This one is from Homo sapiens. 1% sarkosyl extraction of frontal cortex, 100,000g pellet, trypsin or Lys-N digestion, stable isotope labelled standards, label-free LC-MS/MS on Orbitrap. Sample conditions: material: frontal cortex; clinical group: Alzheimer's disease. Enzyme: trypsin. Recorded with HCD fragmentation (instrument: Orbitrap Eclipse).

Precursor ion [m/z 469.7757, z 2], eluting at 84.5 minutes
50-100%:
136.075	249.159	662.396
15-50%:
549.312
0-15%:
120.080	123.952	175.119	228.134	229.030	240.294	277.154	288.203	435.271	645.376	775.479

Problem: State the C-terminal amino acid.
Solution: R = arginine.

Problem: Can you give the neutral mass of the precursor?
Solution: 937.537 Da, which is the difference m/z − 1.00728 multiplied by 2.

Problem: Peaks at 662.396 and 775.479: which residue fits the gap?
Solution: It works out to 113.083, which fits leucine or isoleucine (L/I) (residue mass 113.084).

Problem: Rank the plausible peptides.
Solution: YILNFLR 99%

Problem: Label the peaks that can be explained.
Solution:
ion	m/z
y1	175.119
y2	288.203
y3	435.271
y4	549.312
y5	662.396
y6	775.479
b2	277.154
y5-17	645.376
a2	249.159
internal-LN	228.134
imm. F	120.080
imm. Y	136.075

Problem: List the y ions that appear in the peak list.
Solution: y1, y2, y3, y4, y5 and y6.